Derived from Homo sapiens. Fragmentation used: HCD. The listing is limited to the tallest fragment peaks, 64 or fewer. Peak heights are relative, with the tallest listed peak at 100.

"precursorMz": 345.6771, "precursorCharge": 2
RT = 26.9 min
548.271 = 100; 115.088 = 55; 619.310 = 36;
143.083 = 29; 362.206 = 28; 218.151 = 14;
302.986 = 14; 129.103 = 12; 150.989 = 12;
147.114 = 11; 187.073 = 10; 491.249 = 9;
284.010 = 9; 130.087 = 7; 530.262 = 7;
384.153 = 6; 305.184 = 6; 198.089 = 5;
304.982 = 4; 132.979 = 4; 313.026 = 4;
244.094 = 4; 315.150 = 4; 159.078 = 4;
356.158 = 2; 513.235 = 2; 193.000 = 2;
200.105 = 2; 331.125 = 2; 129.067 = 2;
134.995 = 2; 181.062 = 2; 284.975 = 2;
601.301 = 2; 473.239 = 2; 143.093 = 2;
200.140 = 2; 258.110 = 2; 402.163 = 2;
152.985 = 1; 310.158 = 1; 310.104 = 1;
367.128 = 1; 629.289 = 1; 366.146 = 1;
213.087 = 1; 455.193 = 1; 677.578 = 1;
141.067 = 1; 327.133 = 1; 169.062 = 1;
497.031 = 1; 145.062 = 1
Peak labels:
548.271  y6
115.088  a2
619.310  y7
143.083  b2
362.206  y4
218.151  y2
129.103  y1-H2O
147.114  y1
187.073  internal-GE
491.249  y5
130.087  y1-NH3
530.262  y6-H2O
305.184  y3
244.094  internal-GEG
159.078  internal-SA
200.105  b3
331.125  internal-GEGS
129.067  internal-AG
601.301  y7-H2O
473.239  y5-H2O
200.140  y2-H2O
258.110  internal-AGE
310.158  y7^2
455.193  b6-H2O
141.067  internal-SA-H2O
169.062  internal-GE-H2O
145.062  internal-GS
Proposed sequence: AAGEGSAK (firm, 99%)
Molecular formula: C27H47N9O12 | Share of listed intensity explained: 80% | Cleavages seen: 7 of 7 | Source protein: Ribonuclease P protein subunit p25 (RPP25, Q9BUL9) | Protein positions: 177-184 | Species: Homo sapiens | Precursor neutral mass: 689.340 Da